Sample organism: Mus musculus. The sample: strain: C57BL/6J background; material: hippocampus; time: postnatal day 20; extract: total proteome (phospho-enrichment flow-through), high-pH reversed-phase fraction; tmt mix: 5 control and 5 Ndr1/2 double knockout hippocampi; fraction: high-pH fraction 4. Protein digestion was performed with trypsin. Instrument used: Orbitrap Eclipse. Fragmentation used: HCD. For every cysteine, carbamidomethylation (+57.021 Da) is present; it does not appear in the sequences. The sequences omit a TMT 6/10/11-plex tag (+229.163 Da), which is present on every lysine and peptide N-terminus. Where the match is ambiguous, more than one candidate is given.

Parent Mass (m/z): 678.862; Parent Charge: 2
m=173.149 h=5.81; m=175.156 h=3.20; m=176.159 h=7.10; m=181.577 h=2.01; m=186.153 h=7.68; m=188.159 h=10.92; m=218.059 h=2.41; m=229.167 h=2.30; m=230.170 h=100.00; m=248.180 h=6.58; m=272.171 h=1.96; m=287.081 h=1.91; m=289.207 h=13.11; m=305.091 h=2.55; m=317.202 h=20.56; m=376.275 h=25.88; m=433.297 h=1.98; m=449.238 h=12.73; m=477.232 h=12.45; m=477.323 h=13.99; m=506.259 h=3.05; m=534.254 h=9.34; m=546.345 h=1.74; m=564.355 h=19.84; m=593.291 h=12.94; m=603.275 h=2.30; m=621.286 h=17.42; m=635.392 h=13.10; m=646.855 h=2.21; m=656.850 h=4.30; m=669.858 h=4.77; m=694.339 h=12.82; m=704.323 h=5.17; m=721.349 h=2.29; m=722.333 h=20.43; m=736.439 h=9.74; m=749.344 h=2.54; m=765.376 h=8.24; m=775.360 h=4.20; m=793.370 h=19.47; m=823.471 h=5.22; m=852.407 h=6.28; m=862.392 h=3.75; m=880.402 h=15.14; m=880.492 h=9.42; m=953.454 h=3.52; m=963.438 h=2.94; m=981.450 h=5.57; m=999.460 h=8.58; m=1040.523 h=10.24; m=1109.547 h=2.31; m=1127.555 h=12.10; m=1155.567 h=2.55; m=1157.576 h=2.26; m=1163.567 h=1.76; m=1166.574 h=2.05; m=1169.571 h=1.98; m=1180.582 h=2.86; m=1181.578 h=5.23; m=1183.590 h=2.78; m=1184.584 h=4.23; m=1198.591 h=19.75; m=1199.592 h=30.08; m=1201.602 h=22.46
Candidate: SCGSTASTK
Match confidence: 0.99
PTMs: only the fixed ones; Bonds covered: 8 of 8; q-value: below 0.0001; Source protein: Rho GTPase-activating protein 32 (Arhgap32, Q811P8); Position in protein: 92-100; Order not fixed by the main ion series: none
Ions assigned:
y1	376.275
y2	477.323
y3	564.355
y4	635.392
y5	736.439
y6	823.471
y7	880.492
y8	1040.523
b1	317.202
b2	477.232
b3	534.254
b4	621.286
b5	722.333
b6	793.370
b7	880.402
b8	981.450
y3-H2O	546.345
b4-H2O	603.275
b5-H2O	704.323
b6-H2O	775.360
b7-H2O	862.392
b8-H2O	963.438
a1	289.207
a2	449.238
a3	506.259
a4	593.291
a5	694.339
a6	765.376
a7	852.407
a8	953.454
precursor-H2O²⁺	669.858
internal CG	218.059
internal CGS-H2O	287.081
internal CGS	305.091
whole tag	230.170